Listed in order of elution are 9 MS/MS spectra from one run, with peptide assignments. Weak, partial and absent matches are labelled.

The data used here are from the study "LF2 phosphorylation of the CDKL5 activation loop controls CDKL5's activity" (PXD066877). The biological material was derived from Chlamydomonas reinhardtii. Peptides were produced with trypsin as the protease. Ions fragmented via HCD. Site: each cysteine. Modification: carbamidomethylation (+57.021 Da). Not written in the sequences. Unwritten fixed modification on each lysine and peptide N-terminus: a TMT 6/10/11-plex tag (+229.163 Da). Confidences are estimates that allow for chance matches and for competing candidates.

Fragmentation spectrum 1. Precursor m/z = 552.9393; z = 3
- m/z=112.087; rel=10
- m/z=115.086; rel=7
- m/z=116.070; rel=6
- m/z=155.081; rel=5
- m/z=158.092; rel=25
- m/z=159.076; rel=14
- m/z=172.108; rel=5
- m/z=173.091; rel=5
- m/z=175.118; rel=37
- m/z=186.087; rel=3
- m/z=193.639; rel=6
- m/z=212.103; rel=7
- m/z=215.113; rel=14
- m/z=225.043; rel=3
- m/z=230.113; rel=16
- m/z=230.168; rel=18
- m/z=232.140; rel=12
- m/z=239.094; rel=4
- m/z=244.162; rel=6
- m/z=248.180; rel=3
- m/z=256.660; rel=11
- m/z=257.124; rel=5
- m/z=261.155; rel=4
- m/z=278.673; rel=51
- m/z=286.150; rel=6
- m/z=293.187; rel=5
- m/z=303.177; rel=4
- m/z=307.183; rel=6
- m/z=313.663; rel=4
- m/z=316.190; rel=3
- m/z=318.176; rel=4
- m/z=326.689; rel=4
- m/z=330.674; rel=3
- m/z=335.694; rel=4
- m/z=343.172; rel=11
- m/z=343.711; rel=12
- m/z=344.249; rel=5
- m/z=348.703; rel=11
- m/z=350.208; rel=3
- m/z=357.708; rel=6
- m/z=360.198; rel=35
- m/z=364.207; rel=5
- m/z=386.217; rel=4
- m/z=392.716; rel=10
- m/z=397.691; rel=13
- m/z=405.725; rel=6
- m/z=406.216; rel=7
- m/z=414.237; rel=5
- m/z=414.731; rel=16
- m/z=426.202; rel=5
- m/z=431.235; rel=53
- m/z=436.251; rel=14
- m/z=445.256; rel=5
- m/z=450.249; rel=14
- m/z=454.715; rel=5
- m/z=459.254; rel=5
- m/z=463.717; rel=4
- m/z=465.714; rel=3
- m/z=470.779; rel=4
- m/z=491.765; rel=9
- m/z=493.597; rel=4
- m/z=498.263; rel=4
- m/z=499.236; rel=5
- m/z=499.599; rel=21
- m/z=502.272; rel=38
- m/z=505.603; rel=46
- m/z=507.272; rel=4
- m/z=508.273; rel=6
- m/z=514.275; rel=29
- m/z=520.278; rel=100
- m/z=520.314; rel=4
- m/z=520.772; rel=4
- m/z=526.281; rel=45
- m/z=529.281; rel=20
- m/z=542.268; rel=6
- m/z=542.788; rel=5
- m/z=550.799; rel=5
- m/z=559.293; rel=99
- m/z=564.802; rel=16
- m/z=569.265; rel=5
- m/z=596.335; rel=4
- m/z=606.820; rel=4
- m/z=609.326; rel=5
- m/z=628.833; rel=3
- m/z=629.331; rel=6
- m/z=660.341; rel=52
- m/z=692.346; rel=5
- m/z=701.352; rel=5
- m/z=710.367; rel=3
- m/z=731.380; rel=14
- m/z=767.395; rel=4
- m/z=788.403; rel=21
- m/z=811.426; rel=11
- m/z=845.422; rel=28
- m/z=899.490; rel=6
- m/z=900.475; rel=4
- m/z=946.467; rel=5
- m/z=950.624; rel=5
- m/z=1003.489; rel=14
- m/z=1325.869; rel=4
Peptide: RTS[Phospho]GTGGATGAAGAGR
Est. probability: 0.95
Elemental formula: C59[13C]4H111N23[15N]O26P | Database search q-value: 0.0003 | Source protein: Uncharacterized protein (CHLRE_17g722450v5, A0A2K3CQE0)
Peak labels: imm. R-NH3 112.087; internal AT-H2O 155.081; y1-NH3 158.092; internal GT 159.076; internal AT 173.091; y1 175.118; internal GGA 186.087; b1++ 193.639; internal GAT-H2O 212.103; y2-NH3 215.113; internal GAT 230.113; intact tag 230.168; y2 232.140; b2++ 244.162; internal GAAG 257.124; b3-H3PO4++ 278.673; y3-NH3 286.150; y3 303.177; b4-H3PO4++ 307.183; y8++ 330.674; y4-NH3 343.172; b5-H3PO4++ 357.708; y4 360.198; b6-H3PO4++ 386.217; b5-H2O++ 397.691; b7-H3PO4++ 414.731; b6-H2O++ 426.202; y5 431.235; b8-H3PO4++ 450.249; b7-H2O++ 454.715; b7++ 463.717; b8++ 499.236; y6 502.272; parent-H3PO4+++ 520.278; b10-H3PO4++ 529.281; y7-NH3 542.268; y7 559.293; b11-H3PO4++ 564.802; b10-H2O++ 569.265; b13-H3PO4++ 628.833; y8 660.341; y9 731.380; y10 788.403; y11 845.422; b8-H3PO4 899.490; y12 946.467; y13 1003.489

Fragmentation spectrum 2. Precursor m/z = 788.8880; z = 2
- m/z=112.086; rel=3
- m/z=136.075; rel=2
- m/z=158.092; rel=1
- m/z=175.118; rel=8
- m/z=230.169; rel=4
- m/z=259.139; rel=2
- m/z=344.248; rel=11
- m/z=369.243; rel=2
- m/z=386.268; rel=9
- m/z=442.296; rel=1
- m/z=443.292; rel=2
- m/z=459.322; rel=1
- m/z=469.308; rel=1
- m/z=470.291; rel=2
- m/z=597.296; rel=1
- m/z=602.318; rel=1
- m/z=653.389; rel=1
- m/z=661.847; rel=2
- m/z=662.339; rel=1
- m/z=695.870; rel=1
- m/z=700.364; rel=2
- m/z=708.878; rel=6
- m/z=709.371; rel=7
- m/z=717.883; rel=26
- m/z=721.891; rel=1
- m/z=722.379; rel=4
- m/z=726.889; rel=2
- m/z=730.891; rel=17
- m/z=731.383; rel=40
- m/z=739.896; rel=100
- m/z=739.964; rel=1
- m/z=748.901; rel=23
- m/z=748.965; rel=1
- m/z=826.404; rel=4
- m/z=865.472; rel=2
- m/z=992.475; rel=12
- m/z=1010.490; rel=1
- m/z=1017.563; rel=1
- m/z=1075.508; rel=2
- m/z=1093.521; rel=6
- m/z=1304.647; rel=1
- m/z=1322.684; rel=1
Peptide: RT[Phospho]PSSAAYGTTR
Est. probability: 0.55
Alternatives: RTPS[Phospho]SAAYGTTR 0.40
Source protein: Uncharacterized protein (CHLRE_13g564500v5, A0A2K3CZ84)
Peak labels (top candidate): imm. R-NH3 112.086; imm. Y 136.075; y1-NH3 158.092; y1 175.118; intact tag 230.169; y2-NH3 259.139; b1 386.268; b2-H3PO4 469.308; y5 597.296; b10-H3PO4++ 602.318; b4-H3PO4 653.389; parent-H3PO4++ 739.896; y8 826.404; y10-H2O 992.475; y10 1010.490; y11-H3PO4 1093.521

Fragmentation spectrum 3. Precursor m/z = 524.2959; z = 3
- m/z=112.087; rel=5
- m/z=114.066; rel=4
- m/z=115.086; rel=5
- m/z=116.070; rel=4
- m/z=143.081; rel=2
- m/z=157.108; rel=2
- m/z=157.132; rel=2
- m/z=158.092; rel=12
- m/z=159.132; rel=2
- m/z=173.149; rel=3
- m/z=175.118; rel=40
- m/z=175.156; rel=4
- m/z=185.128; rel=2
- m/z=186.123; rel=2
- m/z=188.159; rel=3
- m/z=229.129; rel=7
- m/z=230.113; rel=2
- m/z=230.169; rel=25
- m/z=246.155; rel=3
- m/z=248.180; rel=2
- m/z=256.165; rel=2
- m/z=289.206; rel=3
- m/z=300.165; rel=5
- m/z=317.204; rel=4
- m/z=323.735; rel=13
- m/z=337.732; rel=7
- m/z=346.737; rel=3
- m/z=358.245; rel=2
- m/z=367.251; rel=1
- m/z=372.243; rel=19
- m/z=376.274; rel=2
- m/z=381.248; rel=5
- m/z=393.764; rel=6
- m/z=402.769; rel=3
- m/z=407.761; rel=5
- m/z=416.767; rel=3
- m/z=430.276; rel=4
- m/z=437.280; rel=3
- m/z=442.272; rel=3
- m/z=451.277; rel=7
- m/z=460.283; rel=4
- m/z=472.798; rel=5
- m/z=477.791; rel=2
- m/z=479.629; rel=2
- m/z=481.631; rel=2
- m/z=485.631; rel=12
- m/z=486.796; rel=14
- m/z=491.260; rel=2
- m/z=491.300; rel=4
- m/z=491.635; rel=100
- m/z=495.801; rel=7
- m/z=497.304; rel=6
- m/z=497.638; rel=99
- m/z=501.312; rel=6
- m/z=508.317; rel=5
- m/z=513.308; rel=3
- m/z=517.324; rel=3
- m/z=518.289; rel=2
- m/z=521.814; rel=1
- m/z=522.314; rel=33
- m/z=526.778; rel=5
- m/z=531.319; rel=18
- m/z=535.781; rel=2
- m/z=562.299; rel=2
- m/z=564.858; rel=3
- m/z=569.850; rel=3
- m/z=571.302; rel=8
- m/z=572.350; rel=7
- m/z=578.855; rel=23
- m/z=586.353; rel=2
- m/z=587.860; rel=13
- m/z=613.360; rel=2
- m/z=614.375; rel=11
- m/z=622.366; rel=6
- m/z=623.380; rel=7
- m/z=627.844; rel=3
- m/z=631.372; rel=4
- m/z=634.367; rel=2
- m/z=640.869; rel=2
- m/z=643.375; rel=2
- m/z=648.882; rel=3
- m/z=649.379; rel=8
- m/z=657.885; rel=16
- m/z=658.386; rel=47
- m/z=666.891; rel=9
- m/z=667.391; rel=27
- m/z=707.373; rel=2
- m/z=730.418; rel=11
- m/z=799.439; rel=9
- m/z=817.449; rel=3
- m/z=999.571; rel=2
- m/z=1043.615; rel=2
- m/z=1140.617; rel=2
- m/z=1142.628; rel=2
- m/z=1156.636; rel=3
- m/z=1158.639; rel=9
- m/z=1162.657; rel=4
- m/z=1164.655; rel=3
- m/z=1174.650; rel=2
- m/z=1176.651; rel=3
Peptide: SKS[Phospho]ASAALAAR
Est. probability: 0.50
Alternatives: S[Phospho]KSASAALAAR 0.40
Source protein: Uncharacterized protein (CHLRE_03g199871v5, A0A2K3DZJ7)
Peak labels (top candidate): imm. R-NH3 112.087; internal AA-CO 115.086; internal AA 143.081; y1-H2O 157.108; internal AL-CO 157.132; y1-NH3 158.092; y1 175.118; internal AL 185.128; y2-NH3 229.129; internal ASA 230.113; intact tag 230.169; y2 246.155; internal AAL 256.165; a1 289.206; y3-NH3 300.165; b1 317.204; b2++ 337.732; b3-H3PO4++ 372.243; b4-H3PO4++ 407.761; y4 430.276; b5-H3PO4++ 451.277; b6-H3PO4++ 486.796; b5-H2O++ 491.260; parent-H3PO4+++ 491.635; y5 501.312; parent-H2O+++ 518.289; b7-H3PO4++ 522.314; b6-H2O++ 526.778; b6++ 535.781; b7-H2O++ 562.299; b7++ 571.302; y6 572.350; b8-H3PO4++ 578.855; b9-H3PO4++ 614.375; b8++ 627.844; y8 730.418; y9-H3PO4 799.439; b7-H3PO4 1043.615

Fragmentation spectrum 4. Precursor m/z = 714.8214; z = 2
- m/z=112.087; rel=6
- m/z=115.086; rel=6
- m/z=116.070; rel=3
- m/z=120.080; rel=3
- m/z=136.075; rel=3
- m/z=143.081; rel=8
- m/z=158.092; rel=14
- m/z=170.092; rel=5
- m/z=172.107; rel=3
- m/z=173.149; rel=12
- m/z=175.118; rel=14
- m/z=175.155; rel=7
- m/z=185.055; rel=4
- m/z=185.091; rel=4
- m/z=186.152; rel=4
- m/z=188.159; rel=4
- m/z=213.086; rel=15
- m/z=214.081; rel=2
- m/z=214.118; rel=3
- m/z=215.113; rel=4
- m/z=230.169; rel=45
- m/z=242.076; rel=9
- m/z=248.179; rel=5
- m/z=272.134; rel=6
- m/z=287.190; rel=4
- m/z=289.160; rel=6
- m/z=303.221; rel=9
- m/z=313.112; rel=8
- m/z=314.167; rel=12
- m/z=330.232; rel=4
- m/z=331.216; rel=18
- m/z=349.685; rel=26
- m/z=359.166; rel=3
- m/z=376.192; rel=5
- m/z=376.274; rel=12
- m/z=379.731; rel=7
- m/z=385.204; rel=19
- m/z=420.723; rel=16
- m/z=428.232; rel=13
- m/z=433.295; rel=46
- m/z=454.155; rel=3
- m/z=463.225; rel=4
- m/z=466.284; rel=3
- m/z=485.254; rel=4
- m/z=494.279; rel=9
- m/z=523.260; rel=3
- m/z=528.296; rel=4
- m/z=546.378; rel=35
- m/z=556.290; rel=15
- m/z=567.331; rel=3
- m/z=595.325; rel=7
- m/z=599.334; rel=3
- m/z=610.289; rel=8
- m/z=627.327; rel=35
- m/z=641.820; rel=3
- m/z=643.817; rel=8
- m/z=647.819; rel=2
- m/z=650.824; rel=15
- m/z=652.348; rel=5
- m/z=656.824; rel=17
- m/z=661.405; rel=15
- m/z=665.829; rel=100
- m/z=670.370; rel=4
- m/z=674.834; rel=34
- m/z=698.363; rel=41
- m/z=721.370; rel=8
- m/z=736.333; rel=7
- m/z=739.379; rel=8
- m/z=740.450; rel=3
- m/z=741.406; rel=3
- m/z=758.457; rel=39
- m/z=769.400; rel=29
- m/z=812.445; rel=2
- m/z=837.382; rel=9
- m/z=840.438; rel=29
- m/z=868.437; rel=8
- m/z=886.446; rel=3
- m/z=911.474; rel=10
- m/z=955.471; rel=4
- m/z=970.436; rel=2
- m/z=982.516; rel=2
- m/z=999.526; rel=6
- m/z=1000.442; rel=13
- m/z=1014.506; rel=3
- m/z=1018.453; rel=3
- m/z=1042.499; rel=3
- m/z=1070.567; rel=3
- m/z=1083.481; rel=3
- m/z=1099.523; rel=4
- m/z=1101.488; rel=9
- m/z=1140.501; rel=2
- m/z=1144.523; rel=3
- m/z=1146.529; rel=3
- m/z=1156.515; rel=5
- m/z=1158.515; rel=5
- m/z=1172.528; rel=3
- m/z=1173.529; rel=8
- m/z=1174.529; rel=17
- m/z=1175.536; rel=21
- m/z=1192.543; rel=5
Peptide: TYTGS[Phospho]FSSGGR
Est. probability: 0.85
Alternatives: TYTGSFS[Phospho]SGGR 0.15
Elemental formula: C55[13C]4H91N15[15N]O23P | Source protein: TmcB/TmcC TPR repeats domain-containing protein (CHLRE_01g003950v5, A0A2K3E4X2)
Peak labels (top candidate): imm. R-NH3 112.087; imm. F 120.080; imm. Y 136.075; y1-NH3 158.092; y1 175.118; y2-NH3 215.113; intact tag 230.169; y3-NH3 272.134; y3 289.160; a1 303.221; b1 331.216; y4-NH3 359.166; y4 376.192; y5 463.225; a2 466.284; b2 494.279; a3 567.331; b3 595.325; y6 610.289; b4 652.348; parent-H3PO4++ 665.829; b5-H3PO4 721.370; y8-H3PO4 736.333; y9-H3PO4 837.382; b6-H3PO4 868.437; b7-H3PO4 955.471; y10-H3PO4 1000.442; b8-H3PO4 1042.499; b9-H3PO4 1099.523

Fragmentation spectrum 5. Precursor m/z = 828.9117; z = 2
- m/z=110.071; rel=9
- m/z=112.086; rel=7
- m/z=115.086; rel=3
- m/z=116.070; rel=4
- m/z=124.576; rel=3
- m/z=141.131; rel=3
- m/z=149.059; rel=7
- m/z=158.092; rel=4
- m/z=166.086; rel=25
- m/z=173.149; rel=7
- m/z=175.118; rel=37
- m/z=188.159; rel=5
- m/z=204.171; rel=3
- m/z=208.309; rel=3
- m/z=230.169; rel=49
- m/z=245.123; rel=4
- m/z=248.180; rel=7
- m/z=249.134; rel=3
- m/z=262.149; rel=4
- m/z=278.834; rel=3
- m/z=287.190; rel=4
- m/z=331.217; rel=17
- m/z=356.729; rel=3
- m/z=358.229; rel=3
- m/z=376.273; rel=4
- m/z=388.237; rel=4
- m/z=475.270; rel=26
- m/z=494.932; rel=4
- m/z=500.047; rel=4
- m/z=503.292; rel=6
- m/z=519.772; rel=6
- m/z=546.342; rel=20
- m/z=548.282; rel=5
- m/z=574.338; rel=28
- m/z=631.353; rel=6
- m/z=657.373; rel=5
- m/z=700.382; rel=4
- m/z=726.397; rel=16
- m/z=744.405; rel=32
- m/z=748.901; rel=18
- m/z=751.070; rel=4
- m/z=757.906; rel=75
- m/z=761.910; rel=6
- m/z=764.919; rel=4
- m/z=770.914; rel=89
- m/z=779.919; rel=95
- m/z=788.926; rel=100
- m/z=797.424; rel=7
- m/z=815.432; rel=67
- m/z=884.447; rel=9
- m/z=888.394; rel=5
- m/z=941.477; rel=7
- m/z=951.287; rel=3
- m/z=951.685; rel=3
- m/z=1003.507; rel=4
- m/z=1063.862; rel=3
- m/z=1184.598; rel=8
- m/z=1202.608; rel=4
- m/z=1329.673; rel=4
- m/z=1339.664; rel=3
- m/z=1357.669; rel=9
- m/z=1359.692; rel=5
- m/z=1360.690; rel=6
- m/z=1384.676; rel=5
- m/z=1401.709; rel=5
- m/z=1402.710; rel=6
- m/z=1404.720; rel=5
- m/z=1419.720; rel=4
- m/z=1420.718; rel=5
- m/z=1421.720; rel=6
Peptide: TGSVTS[Phospho]PSGAGALSR
Est. probability: 0.90
Alternatives: TGSVT[Phospho]SPSGAGALSR 0.10
Elemental formula: C62[13C]4H115N19[15N]O27P | Source protein: Uncharacterized protein (CHLRE_16g669000v5, A0A2K3CUC8)
Peak labels (top candidate): imm. R-NH3 112.086; y1-NH3 158.092; y1 175.118; intact tag 230.169; y2-NH3 245.123; y2 262.149; b1 331.217; b2 388.237; b3 475.270; y5 503.292; a4 546.342; b4 574.338; y7 631.353; b5-H2O 657.373; b6-H3PO4 744.405; parent-H3PO4++ 779.919; y9-H2O 797.424; y9 815.432; y10-H3PO4 884.447; b12-H3PO4 1184.598

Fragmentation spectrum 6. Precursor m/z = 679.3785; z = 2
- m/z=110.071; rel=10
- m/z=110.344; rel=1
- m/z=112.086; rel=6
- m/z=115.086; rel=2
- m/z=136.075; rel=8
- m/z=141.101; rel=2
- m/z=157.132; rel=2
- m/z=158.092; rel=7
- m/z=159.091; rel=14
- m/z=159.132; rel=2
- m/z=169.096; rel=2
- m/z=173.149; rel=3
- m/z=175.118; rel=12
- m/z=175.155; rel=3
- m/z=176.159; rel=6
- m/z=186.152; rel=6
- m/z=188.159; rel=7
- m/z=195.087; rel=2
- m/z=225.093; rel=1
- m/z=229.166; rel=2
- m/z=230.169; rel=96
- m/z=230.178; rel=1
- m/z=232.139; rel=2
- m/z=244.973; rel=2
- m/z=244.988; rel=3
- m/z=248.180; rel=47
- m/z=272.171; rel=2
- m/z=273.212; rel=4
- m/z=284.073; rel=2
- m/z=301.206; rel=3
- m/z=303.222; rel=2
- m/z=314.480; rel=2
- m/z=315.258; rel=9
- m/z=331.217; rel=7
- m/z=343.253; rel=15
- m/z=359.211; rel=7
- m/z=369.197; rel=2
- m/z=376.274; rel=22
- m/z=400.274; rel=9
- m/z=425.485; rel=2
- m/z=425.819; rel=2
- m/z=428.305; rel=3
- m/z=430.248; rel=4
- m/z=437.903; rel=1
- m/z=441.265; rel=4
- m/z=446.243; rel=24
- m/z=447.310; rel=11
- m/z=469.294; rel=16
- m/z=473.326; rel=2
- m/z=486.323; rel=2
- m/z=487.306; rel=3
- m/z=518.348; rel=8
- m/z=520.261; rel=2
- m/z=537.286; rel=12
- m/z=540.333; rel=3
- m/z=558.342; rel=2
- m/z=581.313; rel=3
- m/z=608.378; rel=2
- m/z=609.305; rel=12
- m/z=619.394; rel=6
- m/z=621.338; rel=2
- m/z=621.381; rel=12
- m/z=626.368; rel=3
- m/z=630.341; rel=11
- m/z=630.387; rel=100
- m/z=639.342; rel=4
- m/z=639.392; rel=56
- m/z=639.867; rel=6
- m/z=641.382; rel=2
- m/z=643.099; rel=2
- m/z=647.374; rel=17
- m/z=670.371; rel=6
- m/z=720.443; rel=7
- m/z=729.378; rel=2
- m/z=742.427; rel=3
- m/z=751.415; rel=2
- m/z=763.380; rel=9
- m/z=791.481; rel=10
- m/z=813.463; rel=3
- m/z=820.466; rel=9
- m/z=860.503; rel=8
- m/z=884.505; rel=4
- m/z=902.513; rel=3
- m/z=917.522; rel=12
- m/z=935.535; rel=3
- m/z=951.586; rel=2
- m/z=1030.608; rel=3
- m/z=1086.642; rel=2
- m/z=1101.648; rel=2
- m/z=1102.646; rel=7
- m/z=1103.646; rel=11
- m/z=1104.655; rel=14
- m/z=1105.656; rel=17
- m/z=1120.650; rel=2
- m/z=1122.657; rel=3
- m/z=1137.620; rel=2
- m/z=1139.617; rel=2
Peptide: LGS[Phospho]ATTAAK
Est. probability: 0.95
Elemental formula: C50[13C]8H103N12[15N]2O20P | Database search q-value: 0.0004 | Source protein: Uncharacterized protein (CHLRE_05g236700v5, A0A2K3DSU5)
Peak labels: intact tag 230.169; a1 315.258; b1 343.253; y1 376.274; b2 400.274; y2 447.310; b3-H3PO4 469.294; y3 518.348; b4-H3PO4 540.333; y4 619.394; parent-H3PO4++ 630.387; b5-H3PO4 641.382; parent-H2O++ 670.371; y5 720.443; b6-H3PO4 742.427; y6 791.481; b7-H3PO4 813.463; y7-H3PO4 860.503; b8-H3PO4 884.505; y8-H3PO4 917.522

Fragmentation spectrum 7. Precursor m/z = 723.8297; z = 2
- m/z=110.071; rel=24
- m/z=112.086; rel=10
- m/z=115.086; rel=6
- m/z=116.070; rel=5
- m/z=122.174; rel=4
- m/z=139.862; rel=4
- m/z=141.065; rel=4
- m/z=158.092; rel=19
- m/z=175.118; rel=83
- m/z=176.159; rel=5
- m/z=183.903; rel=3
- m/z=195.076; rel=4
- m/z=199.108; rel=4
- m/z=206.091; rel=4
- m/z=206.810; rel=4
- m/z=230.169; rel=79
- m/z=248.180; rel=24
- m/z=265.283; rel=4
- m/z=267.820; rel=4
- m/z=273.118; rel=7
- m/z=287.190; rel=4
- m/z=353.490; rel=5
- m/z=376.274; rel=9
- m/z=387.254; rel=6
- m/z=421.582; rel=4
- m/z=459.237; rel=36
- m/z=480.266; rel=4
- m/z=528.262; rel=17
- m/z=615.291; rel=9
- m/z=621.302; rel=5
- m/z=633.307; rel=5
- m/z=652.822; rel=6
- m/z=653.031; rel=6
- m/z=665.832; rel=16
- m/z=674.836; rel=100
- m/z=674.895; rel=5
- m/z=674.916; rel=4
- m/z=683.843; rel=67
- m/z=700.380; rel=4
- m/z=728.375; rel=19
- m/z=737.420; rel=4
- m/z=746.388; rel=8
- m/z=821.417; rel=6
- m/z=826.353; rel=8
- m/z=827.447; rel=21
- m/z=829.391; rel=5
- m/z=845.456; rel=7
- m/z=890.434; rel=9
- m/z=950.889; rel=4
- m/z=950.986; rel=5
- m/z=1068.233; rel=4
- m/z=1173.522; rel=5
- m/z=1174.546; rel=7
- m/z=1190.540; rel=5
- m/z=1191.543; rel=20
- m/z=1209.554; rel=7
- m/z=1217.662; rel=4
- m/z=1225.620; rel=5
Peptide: GGDS[Phospho]SLVMTDR
Est. probability: 0.98
Elemental formula: C52[13C]4H97N15[15N]O24PS | Source protein: Flagellar associated protein (CHLRE_05g245701v5, A0A2K3DS96)
Peak labels: imm. R-NH3 112.086; y1-NH3 158.092; y1 175.118; intact tag 230.169; y2-NH3 273.118; b1 287.190; b3 459.237; b4-H3PO4 528.262; b5-H3PO4 615.291; y5 621.302; parent-H3PO4++ 674.836; b6-H3PO4 728.375; y7 821.417; b6 826.353; b7-H3PO4 827.447; y8-H3PO4 890.434; b10-H3PO4 1174.546

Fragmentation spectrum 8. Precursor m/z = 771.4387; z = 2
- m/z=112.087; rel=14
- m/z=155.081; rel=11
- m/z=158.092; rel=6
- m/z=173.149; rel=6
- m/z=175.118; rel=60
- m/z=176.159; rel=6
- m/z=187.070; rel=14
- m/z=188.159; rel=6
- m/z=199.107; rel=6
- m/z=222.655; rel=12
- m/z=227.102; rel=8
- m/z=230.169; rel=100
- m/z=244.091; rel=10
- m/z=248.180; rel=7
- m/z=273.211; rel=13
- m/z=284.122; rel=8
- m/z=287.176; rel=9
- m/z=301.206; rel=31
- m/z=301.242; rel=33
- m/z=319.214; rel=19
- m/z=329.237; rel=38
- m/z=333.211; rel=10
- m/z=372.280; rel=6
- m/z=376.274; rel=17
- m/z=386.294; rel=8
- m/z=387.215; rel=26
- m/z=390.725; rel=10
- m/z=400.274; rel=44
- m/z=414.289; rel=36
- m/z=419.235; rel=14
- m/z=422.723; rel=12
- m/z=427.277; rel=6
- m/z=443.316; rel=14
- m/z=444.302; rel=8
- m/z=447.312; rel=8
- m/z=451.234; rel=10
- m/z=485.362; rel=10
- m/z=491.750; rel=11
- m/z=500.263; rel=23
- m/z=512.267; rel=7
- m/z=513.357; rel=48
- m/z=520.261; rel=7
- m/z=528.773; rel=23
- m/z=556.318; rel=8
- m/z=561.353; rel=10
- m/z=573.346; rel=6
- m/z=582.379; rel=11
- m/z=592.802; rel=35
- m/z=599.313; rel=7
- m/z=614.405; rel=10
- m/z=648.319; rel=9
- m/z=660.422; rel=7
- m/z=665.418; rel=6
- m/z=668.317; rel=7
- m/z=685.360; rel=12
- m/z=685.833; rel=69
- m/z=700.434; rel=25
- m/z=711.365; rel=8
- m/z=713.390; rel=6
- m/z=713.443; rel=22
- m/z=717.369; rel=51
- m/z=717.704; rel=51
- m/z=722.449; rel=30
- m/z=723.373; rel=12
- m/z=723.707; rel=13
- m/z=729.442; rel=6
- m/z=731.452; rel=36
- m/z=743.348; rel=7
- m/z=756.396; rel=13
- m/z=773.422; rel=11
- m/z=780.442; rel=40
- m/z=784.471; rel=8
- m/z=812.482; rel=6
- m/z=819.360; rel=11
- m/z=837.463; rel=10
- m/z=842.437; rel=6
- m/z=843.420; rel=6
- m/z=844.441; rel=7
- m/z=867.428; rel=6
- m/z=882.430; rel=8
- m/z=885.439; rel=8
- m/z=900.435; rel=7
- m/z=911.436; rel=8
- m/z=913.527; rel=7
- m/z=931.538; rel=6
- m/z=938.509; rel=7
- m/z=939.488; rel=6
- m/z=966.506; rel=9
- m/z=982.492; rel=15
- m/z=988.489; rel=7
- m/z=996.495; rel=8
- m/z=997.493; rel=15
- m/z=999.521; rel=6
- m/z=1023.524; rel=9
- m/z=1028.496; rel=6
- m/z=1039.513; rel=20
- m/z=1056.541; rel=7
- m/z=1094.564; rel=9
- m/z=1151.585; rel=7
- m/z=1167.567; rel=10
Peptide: ALVTTS[Phospho]VNAK
Est. probability: 0.70
Alternatives: ALVTT[Phospho]SVNAK 0.25
Source protein: PAS domain-containing protein (CHLRE_17g708000v5, A0A2K3CPE2)
Peak labels (top candidate): intact tag 230.169; a1 273.211; b1 301.206; y1 376.274; a2 386.294; b2 414.289; y2 447.312; a3 485.362; b3 513.357; y3 561.353; b4 614.405; y4 660.422; parent-H3PO4++ 722.449; y5-H3PO4 729.442; b6-H3PO4 784.471; y6-NH3 911.436; y7-H3PO4 931.538

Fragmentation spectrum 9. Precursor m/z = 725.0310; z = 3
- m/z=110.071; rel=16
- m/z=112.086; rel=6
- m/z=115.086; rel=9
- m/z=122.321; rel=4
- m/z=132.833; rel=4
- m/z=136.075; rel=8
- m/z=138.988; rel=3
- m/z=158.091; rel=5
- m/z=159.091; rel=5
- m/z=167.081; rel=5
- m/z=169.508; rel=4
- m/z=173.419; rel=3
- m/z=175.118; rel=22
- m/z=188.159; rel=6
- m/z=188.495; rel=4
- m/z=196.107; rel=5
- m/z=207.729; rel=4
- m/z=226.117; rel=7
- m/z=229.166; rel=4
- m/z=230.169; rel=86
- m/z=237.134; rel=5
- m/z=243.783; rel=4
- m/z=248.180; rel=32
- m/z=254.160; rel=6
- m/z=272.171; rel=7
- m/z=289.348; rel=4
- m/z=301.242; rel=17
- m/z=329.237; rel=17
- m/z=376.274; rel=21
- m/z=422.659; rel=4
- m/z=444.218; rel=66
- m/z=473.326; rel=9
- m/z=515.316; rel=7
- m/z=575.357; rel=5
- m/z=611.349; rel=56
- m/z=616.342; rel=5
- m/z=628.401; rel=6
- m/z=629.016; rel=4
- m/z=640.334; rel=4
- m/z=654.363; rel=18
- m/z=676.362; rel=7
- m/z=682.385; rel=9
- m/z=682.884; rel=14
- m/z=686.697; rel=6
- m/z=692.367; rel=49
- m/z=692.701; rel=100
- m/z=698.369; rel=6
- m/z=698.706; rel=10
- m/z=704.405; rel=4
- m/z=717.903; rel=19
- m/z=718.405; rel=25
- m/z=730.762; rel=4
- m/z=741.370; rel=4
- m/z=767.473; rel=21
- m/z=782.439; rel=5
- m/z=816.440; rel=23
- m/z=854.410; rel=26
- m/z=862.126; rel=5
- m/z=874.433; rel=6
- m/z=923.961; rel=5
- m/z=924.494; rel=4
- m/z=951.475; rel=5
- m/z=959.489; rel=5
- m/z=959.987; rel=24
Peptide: VWLRPQPDAAAAGS[Phospho]PRGD
Est. probability: 0.90
Elemental formula: C89[13C]4H147N27[15N]O30P | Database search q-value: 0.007 | Source protein: Uncharacterized protein (CHLRE_03g172200v5, A0A2K3DX62)
Peak labels: imm. R-NH3 112.086; imm. W 159.091; intact tag 230.169; a1 301.242; b1 329.237; y4 444.218; b2 515.316; b8++ 611.349; b3 628.401; b10++ 682.385; b10++ M+1 682.884; parent-H3PO4+++ 692.367; parent-H3PO4+++ M+1 692.701; b11++ 717.903; b11++ M+1 718.405; b4-NH3 767.473; b14-H3PO4++ 816.440; y10-H3PO4 854.410